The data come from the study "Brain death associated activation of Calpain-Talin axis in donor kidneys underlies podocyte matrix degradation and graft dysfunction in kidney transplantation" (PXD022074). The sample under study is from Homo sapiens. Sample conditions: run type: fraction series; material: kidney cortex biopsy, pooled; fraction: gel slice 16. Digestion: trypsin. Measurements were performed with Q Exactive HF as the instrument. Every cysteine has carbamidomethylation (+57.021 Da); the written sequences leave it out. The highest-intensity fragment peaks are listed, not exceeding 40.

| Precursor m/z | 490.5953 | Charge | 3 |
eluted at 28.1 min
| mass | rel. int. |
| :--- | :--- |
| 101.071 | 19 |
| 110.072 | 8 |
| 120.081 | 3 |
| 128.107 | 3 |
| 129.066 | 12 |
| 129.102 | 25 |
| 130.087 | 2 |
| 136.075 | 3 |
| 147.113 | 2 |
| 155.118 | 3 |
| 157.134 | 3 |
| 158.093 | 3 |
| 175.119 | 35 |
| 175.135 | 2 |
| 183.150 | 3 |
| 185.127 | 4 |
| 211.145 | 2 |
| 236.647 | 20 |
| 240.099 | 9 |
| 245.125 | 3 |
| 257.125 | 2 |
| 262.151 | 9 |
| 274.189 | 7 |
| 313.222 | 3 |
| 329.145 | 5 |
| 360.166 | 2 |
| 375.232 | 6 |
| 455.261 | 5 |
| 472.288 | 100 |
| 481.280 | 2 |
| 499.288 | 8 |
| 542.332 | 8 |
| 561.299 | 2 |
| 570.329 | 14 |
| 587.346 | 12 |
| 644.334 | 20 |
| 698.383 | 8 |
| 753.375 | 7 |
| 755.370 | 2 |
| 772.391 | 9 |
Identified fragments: y1 +R (175.12), y2 +S (262.15), y3 +L (375.23), y4 +P (472.29), y4 2+ (236.65), y6 +GD (644.33), y7 +Q (772.39), b3 +KIA (313.22), b5 +EG (499.29), b6 +A (570.33), b7 +Q (698.38), y1-NH3 (158.09), y2-NH3 (245.13), y4-NH3 (455.26), y7-NH3 (755.37), b5-H2O (481.28), a6 (542.33), internal-GA (129.07), internal-IA-CO (157.13), internal-PL-CO (183.15), internal-IA (185.13), internal-PL (211.15), internal-QQ (257.13), internal-AEGA (329.15), imm. Q (101.07)
Rank 1: KIAEGAQQGDPLSR
Certainty: very high, 99%
Not ruled out: -
Formula: C61H104N20O22
Monoisotopic mass: 1468.7634 Da
Mass error: +0.5 ppm
Explained intensity: 77%
Bonds covered: 9 of 13
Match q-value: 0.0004
Source protein: N-acetyl-D-glucosamine kinase (NAGK, Q9UJ70)
Protein positions: 219-232
Observed mass: 1468.764 Da
Residues whose order the peaks leave open: K1-A3, E4-G5, G9-D10